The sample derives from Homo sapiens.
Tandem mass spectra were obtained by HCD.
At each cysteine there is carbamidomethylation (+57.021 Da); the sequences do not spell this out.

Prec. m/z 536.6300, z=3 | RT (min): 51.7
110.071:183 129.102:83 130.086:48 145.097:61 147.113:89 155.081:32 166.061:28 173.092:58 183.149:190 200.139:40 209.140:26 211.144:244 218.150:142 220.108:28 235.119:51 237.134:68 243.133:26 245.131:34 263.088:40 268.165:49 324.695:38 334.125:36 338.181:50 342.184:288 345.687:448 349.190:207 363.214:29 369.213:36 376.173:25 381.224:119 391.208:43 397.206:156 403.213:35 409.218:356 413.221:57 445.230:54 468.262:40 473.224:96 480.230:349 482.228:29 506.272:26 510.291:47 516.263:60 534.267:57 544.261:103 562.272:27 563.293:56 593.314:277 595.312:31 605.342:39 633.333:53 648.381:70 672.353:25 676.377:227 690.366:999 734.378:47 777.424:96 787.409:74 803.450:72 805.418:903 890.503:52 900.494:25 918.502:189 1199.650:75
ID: ATVHPGLELPLMMAK
Match confidence: 0.90
Formula: C72H122N18O19S2; Monoisotopic mass: 1606.8575 Da; Protein's organism: Homo sapiens; Residues the ladder does not order: A1-T2, V3-H4
Interpreted peaks:
110.071 183 Imm-H
129.102 83 y1-18
130.086 48 y1-17
145.097 61 a2
147.113 89 y1
155.081 32 b2-18
166.061 28 ?
173.092 58 b2
183.149 190 internal-LP-28
200.139 40 y2-18
209.140 26 internal-VH-28
211.144 244 internal-LP
218.150 142 y2
220.108 28 ?
235.119 51 internal-HP
237.134 68 internal-VH
243.133 26 internal-LE
245.131 34 internal-LM
263.088 40 internal-MM
268.165 49 internal-PGL
324.695 38 ?
334.125 36 internal-MMA
338.181 50 internal-TVH
342.184 288 internal-PLM
345.687 448 y6^2
349.190 207 y3
363.214 29 ?
369.213 36 ?
376.173 25 internal-LMM
381.224 119 a4
391.208 43 b4-18
397.206 156 internal-PGLE
403.213 35 b8^2
409.218 356 b4
413.221 57 ?
445.230 54 ?
468.262 40 ?
473.224 96 internal-PLMM
480.230 349 y4
482.228 29 ?
506.272 26 b5
510.291 47 internal-PGLEL
516.263 60 ?
534.267 57 ?
544.261 103 internal-PLMMA
562.272 27 ?
563.293 56 b6
593.314 277 y5
595.312 31 ?
605.342 39 ?
633.333 53 ?
648.381 70 a7
672.353 25 ?
676.377 227 b7
690.366 999 y6
734.378 47 ?
777.424 96 a8
787.409 74 b8-18
803.450 72 y7
805.418 903 b8
890.503 52 a9
900.494 25 b9-18
918.502 189 b9
1199.650 75 y11